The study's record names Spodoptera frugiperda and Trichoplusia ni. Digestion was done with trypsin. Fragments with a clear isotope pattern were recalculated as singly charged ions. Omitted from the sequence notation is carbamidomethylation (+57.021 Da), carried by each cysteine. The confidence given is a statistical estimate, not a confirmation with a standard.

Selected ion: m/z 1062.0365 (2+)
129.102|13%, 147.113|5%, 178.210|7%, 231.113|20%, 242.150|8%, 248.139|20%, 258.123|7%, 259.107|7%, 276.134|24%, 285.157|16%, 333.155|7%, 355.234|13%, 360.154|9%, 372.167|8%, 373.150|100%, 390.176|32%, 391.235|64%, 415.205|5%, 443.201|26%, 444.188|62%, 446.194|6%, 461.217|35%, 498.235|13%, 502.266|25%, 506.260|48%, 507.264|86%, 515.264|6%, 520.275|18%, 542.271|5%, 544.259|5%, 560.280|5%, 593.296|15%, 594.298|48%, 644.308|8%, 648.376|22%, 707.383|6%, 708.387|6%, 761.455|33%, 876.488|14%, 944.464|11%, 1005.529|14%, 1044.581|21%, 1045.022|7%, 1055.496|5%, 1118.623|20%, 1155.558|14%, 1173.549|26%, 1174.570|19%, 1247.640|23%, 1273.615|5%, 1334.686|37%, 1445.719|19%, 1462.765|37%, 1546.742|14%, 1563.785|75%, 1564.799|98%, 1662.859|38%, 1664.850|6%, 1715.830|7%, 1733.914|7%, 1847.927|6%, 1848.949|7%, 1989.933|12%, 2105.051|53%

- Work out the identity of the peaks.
  129.102 is y1-H2O; 147.113 is y1; 248.139 is a2; 258.123 is b2-H2O; 259.107 is b2-NH3; 276.134 is b2; 285.157 is int(NAV); 333.155 is int(FNA); 372.167 is b3-H2O; 373.150 is b3-NH3; 390.176 is b3; 391.235 is y3; 443.201 is b4-H2O; 444.188 is b4-NH3; 461.217 is b4; 502.266 is y4-H2O; 520.275 is y4; 542.271 is b5-H2O; 560.280 is b5; 644.308 is b6-NH3; 648.376 is y5; 761.455 is y6; 876.488 is y7; 1005.529 is y8; 1118.623 is y9; 1247.640 is y10; 1334.686 is y11; 1445.719 is y12-NH3; 1462.765 is y12; 1546.742 is y13-NH3; 1563.785 is y13; 1564.799 is y13 isotope; 1662.859 is y14; 1715.830 is b15-NH3; 1733.914 is y15; 1847.927 is y16

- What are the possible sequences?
  QFNAVTQSELEDLKEPFK
Reliability: 99%

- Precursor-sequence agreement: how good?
  By calculation the m/z is 1062.0364, which means an error of +0.1 ppm.